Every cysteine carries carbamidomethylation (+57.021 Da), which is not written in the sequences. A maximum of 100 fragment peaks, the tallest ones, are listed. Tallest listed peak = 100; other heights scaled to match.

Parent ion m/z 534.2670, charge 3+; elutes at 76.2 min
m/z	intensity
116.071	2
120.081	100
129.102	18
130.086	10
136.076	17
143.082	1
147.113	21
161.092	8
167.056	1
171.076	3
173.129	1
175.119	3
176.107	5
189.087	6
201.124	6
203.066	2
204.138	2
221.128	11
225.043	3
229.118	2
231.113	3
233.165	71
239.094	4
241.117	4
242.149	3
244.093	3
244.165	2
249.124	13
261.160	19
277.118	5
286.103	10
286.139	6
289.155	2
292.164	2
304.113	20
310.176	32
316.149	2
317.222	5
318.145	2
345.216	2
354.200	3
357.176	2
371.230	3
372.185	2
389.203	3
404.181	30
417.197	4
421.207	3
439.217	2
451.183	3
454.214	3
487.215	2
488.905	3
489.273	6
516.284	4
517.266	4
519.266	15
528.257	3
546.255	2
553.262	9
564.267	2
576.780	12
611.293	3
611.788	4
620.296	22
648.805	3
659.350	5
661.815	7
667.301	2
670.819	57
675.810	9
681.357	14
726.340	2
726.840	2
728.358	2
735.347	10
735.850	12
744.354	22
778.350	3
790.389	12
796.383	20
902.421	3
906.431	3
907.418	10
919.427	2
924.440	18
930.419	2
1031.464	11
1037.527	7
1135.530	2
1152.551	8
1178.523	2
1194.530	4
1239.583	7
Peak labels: 147.11 [y(1) +K] | 310.18 [y(2) +Y] | 439.22 [y(3) +E] | 553.26 [y(4) +N] | 681.36 [y(5) +K] | 796.38 [y(6) +D] | 924.44 [y(7) +Q] | 1037.53 [y(8) +L] | 519.27 [y(8)++] | 1152.55 [y(9) +D] | 576.78 [y(9)++] | 1239.58 [y(10) +S] | 620.30 [y(10)++] | 670.82 [y(11)++ +T] | 744.35 [y(12)++ +F] | 261.16 [b(2) +LF] | 564.27 [b(5) +TSD] | 129.10 [y(1)-H2O] | 130.09 [y(1)-NH3] | 292.16 [y(2)-H2O] | 421.21 [y(3)-H2O] | 906.43 [y(7)-H2O] | 907.42 [y(7)-NH3] | 454.21 [y(7)-NH3++] | 1135.53 [y(9)-NH3] | 611.29 [y(10)-H2O++] | 611.79 [y(10)-NH3++] | 661.82 [y(11)-H2O++] | 735.35 [y(12)-H2O++] | 546.26 [b(5)-H2O] | 902.42 [b(8)-H2O] | 233.17 [a(2)] | 528.26 [precursor-H2O+++] | 161.09 [int(TS-CO)] | 171.08 [int(TS-H2O)] | 189.09 [int(TS)] | 201.12 [int(DL-CO)] | 203.07 [int(SD)] | 221.13 [int(FT-CO)] | 229.12 [int(DL)] | 231.11 [int(FT-H2O)] | 242.15 [int(LQ)] | 244.09 [int(QD)] | 249.12 [int(FT)] | 286.10 [int(TSD-H2O)] | 304.11 [int(TSD)] | 316.15 [int(SDL)] | 357.18 [int(DLQ)] | 372.19 [int(QDK)] | 417.20 [int(TSDL)] | 451.18 [int(FTSD)] | 487.22 [int(DKNE)] | 120.08 [imm(F)] | 136.08 [imm(Y)] | 735.85 [y(12)-H2O++ M+1]
Peptide call: LFTSDLQDKNEYK, 0.99
Mods: none
Calculated mass: 1599.7781 Da
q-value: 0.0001
Protein: Nucleoporin Nup37 (NUP37, Q8NFH4)
Protein's organism: Homo sapiens
Precursor neutral mass: 1599.779 Da
Residues whose order the peaks leave open: none

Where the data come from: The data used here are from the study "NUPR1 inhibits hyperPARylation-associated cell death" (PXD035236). Sample source (organism): Homo sapiens. The study identifies proteins that bind the stress protein NUPR1 in pancreatic cancer MiaPaCa-2 cells. Flag- or GFP-tagged NUPR1, or control constructs, were immunoprecipitated with anti-Flag or GFP-Trap beads from cells grown normally or under 24 h glucose starvation. Eluates were analysed by LC-MS/MS. The sample: strain: MiaPaCa-2; material: cell lysate immunoprecipitate; genotype: Flag-NUPR1 overexpression; treatment: glucose starvation; time: 24 h; extract: anti-Flag immunoprecipitation. The protease used was trypsin. Peptides were fragmented with HCD and the spectra were recorded on Q Exactive Plus.